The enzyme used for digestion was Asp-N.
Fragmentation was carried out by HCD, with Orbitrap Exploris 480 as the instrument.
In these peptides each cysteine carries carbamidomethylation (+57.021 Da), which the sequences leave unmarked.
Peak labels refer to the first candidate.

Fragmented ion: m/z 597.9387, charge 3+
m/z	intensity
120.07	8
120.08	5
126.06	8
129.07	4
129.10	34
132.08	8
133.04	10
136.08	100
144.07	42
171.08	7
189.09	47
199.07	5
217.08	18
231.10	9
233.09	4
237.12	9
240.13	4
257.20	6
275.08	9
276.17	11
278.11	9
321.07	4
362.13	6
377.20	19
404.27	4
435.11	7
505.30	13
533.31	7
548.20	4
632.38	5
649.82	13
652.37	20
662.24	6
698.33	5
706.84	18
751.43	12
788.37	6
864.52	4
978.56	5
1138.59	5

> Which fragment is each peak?
120.07 = y1 +T, 377.20 = y3 +KE, 505.30 = y4 +K, 652.37 = y5 +F, 751.43 = y6 +V, 864.52 = y7 +L, 978.56 = y8 +N, 1138.59 = y9 +C, 649.82 = y10++ +C, 706.84 = y11++ +N, 788.37 = y12++ +Y, 217.08 = b2 +DT, 231.10 = y2-H2O, 698.33 = y11-NH3++, 199.07 = b2-H2O, 362.13 = b3-H2O, 189.09 = a2, 257.20 = internal-KK, 275.08 = internal-NC, 276.17 = internal-FK, 278.11 = internal-YN, 321.07 = internal-CC, 404.27 = internal-FKK, 435.11 = internal-NCC, 533.31 = internal-FKKE, 548.20 = internal-CCNL, 120.08 = imm(F), 133.04 = imm(C(cam)), 136.08 = imm(Y)

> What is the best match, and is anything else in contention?
DTYNCCNLVFKKET - 0.99

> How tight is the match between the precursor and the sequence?
theoretical_mz=597.9395; error=-1.4 ppm.

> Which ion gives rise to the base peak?
The ion observed at m/z 136.08 is imm(Y). It represents the immonium ion of tyrosine.

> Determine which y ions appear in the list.
y1, y3, y4, y5, y6, y7, y8, y9, y10, y11 and y12.